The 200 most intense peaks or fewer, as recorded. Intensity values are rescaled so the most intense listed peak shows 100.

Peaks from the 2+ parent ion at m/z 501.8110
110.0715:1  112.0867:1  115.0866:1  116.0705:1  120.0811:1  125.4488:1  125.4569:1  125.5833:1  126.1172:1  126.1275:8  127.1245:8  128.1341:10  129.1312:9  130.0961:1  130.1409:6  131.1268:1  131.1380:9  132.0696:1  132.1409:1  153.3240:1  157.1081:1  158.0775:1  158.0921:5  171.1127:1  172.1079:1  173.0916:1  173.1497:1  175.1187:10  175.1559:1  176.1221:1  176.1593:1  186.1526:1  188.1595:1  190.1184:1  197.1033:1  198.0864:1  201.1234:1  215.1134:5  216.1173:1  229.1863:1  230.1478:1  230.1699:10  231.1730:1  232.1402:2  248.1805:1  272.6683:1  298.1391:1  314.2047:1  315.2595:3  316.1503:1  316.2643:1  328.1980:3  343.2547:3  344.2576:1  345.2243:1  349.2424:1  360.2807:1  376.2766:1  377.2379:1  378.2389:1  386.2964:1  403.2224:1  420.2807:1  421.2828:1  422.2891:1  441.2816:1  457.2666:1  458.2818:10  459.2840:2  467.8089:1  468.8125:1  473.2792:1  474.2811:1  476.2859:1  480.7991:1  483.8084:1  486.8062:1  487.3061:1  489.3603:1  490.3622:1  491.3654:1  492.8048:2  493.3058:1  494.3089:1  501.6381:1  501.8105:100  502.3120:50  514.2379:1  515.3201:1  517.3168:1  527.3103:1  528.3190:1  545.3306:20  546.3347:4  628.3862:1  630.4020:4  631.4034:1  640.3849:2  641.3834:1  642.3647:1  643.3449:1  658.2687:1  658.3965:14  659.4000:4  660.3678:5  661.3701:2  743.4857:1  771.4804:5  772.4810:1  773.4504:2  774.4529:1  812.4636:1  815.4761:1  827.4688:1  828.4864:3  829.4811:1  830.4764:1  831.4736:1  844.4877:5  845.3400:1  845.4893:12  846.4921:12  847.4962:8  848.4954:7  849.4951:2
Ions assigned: 175.1187 is y1 +R; 232.1402 is y2 +G; 345.2243 is y3 +L; 660.3678 is y6 +DSL; 343.2547 is b1 +(tmt)-I; 458.2818 is b2 +D; 658.3965 is b4 +SL; 771.4804 is b5 +L; 157.1081 is y1-18; 158.0921 is y1-17; 215.1134 is y2-17; 328.1980 is y3-17; 441.2816 is y4-17; 643.3449 is y6-17; 640.3849 is b4-18; 315.2595 is a1; 517.3168 is a3; 630.4020 is a4; 743.4857 is a5; 492.8048 is precursor-18^2; 501.8105 is precursor^2; 171.1127 is internal LG; 201.1234 is internal SL; 298.1391 is internal DSL-18; 314.2047 is internal SLL; 316.1503 is internal DSL; 112.0867 is imm. R-17; 230.1699 is whole tag; 126.1172 is tag reporter; 126.1275 is tag reporter; 127.1245 is tag reporter; 128.1341 is tag reporter; 129.1312 is tag reporter; 130.1409 is tag reporter; 131.1380 is tag reporter; 132.1409 is tag reporter iso1; 176.1221 is y1 iso1; 216.1173 is y2-17 iso1; 231.1730 is whole tag iso1; 316.2643 is a1 iso1; 344.2576 is b1 iso1; 459.2840 is b2 iso1; 493.3058 is precursor-18^2 iso1; 502.3120 is precursor^2 iso1; 631.4034 is a4 iso1; 641.3834 is b4-18 iso1; 659.4000 is b4 iso1; 661.3701 is y6 iso1; 772.4810 is b5 iso1
ID: (tmt)-IDSLLGR, 45%; alternatively (tmt)-LDSIIGR, 45%; alternatively another sequence or form, 10%
Mass alone cannot separate the I and L versions.
Observed mass: 1001.607 Da

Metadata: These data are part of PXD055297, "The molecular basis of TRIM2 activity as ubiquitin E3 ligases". The study's record names Homo sapiens and Mus musculus. Digestion enzyme: trypsin. Fragment ions were generated by HCD.